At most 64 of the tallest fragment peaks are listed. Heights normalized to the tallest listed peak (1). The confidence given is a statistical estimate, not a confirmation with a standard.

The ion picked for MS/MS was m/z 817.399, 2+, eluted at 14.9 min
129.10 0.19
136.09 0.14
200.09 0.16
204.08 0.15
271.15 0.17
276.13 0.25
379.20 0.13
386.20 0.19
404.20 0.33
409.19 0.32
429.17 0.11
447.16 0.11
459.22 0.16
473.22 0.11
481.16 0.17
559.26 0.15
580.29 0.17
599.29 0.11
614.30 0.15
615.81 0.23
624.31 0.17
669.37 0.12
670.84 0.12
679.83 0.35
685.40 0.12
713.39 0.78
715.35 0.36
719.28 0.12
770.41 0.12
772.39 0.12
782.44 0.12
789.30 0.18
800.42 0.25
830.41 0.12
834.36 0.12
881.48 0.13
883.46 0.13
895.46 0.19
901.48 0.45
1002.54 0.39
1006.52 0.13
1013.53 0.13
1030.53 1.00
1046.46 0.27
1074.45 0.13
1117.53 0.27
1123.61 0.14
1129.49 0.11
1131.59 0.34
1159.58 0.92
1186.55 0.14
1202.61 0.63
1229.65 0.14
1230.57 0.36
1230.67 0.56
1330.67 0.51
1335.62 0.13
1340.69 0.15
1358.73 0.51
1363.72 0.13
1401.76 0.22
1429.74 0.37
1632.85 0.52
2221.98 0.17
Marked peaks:
b9 1030.53
b10 1159.58
b6 713.39
a11 1202.61
b8 901.48
b13 1429.74
b13²⁺ 715.35
b11 1230.57
b12²⁺ 679.83
y3 404.20
y2 276.13
b7 800.42
b11²⁺ 615.81
b10²⁺ 580.29
b12-H2O 1340.69
b9-NH3 1013.53
b8-H2O 883.46
y7 834.36
b7-H2O 782.44
a6 685.40
b12-H2O²⁺ 670.84
Candidate: ISERQVSTEEAQAW, secure
PTMs: none | Elemental formula: C69H108N20O26 | Matched intensity: 46% | Backbone bonds with an ion: 8 of 13 | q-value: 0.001 | Protein: Ras-related protein Rab-9A (RAB9A, P51151) | Observed mass: 1632.783 Da

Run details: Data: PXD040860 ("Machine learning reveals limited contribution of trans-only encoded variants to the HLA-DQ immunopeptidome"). Species sampled: Homo sapiens. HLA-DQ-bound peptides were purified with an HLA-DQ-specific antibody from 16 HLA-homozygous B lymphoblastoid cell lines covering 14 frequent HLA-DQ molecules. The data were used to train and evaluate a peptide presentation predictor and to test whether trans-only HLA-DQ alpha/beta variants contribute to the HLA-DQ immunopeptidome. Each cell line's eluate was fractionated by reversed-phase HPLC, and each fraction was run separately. Experimental condition: run type: fraction series; strain: IHW09093; material: HLA-homozygous B lymphoblastoid cells; medium: RPMI with 15% fetal bovine serum and sodium pyruvate; extract: HLA-DQ-bound peptides (SPVL3 antibody affinity eluate); fraction: RP-HPLC fraction 20. Keep in mind that nobody digested this sample with a protease before measuring it. Recorded on TripleTOF 5600.